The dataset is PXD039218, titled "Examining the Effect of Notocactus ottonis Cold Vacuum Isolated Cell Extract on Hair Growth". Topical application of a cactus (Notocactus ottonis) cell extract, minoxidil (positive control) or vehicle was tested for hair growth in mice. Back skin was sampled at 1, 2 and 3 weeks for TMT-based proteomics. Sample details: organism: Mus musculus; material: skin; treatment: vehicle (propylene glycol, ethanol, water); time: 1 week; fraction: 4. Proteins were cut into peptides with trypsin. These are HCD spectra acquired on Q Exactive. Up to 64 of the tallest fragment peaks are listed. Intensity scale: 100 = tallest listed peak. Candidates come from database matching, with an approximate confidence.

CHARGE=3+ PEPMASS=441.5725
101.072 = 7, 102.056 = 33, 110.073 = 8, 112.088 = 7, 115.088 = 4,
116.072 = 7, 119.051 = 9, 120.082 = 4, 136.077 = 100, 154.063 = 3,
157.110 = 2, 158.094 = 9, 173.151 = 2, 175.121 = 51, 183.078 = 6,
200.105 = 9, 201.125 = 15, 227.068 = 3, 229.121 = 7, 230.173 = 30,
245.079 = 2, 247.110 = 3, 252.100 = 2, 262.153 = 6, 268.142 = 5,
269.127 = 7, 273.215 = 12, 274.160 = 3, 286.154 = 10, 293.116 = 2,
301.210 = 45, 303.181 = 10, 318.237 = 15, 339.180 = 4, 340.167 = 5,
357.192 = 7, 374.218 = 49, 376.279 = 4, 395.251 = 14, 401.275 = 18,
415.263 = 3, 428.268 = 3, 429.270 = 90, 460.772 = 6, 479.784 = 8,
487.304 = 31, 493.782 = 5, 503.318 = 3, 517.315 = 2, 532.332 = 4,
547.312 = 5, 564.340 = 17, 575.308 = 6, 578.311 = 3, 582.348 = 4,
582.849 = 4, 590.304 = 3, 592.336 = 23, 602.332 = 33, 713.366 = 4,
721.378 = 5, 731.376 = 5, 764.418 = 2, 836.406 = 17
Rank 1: [TMT6plex]-AQYEDIAQR [0.99]
PTMs: a TMT 6/10/11-plex tag on the N-terminus
Calculated monoisotopic mass: 1321.6829 Da
Matched intensity: 80%
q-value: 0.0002
Measured neutral mass: 1321.696 Da
Interpreted peaks:
136.08 → imm(Y)
429.27 → b2
175.12 → y1
374.22 → y3
301.21 → b1
102.06 → imm(E)
602.33 → y5
487.30 → y4
230.17 → intact tag
592.34 → b3
401.28 → a2
836.41 → b5
564.34 → a3
201.13 → int. DI-CO
273.22 → a1
286.15 → y2-NH3
303.18 → y2
200.11 → int. AQ
158.09 → y1-NH3
357.19 → y3-NH3
112.09 → imm(R-NH3)
101.07 → imm(Q)
229.12 → int. DI
575.31 → b3-NH3
731.38 → y6
721.38 → b4
713.37 → y6-H2O
227.07 → int. ED-H2O
245.08 → int. ED
157.11 → y1-H2O
293.12 → int. YE